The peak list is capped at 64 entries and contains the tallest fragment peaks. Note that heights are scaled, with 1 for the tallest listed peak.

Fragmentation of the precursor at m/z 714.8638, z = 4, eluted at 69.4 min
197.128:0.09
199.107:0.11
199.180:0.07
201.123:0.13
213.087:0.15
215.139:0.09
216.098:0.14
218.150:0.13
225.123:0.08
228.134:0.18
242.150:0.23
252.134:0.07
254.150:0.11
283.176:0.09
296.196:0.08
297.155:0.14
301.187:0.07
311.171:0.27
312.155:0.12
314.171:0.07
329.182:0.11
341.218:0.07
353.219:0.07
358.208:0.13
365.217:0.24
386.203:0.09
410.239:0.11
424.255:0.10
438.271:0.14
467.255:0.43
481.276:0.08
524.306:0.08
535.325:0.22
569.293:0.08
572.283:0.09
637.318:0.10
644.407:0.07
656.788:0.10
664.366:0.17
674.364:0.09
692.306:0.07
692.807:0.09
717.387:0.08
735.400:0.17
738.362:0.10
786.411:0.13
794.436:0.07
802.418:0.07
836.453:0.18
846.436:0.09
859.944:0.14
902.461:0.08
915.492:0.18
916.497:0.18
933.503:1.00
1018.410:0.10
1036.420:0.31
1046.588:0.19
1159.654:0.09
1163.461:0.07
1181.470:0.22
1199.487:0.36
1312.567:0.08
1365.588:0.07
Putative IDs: {"AGSGIGFTDDDYIAVGASILPTAEGIFAK": "very high"}
Formula: C129H198N30O43
Intensity explained: 60%
Cleavages seen: 13 of 28
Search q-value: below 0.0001
Source protein: Alanine dehydrogenase (aladh, B6ENN0)
Protein positions: 39-67
Protein's organism: Aliivibrio salmonicida
Observed mass: 2855.426 Da
Annotation:
199.11: internal-PT
201.12: y2-NH3
216.10: b3
218.15: y2
228.13: internal-GIG
329.18: internal-GASI
341.22: internal-IAVG
358.21: a5
365.22: y3
386.20: b5
467.26: y9++
535.33: y5
569.29: internal-PTAEGI
572.28: b7-H2O
664.37: y6
717.39: y7-H2O
735.40: y7
836.45: y8
915.49: y9-H2O
916.50: y9-H2O 13C
933.50: y9
1018.41: b11-H2O
1036.42: b11
1046.59: y10
1181.47: b12-H2O
1199.49: b12
1312.57: b13
1365.59: b14-H2O

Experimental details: This sample is of Aliivibrio salmonicida LFI1238 origin. Sample details: strain: LFI1238; medium: minimal medium with 1% beta-chitin as sole carbon source; time: mid-exponential phase. Enzyme used for proteolysis: trypsin. Instrument: Q Exactive (fragmentation by HCD).